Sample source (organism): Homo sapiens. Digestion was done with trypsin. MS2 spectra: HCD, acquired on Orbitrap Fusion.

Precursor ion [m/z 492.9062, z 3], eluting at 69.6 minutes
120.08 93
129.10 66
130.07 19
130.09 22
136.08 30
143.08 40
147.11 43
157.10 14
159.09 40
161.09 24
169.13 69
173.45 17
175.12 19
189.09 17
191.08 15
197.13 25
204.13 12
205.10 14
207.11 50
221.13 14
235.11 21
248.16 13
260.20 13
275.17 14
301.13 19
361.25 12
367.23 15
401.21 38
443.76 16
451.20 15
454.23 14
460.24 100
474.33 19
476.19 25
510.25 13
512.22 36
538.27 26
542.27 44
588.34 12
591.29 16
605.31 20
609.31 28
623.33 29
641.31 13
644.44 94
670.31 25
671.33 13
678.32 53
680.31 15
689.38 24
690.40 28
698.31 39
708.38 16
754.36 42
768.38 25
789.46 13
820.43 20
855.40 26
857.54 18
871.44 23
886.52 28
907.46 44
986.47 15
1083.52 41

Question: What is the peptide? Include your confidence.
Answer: STFSFSMTKPSEK (confidence 0.99)

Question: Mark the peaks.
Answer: Imm-F 120.08, y1-H2O 129.10, y1-NH3 130.09, y1 147.11, a2 161.09, b2 189.09, y8++ 454.23, y4 460.24, y5 588.34, y6 689.38, y7 820.43, y8 907.46

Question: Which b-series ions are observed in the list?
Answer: b2.

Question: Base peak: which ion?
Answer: The ion at m/z 460.24 is y4, corresponding to the last 4 residues (PSEK), charge 1+.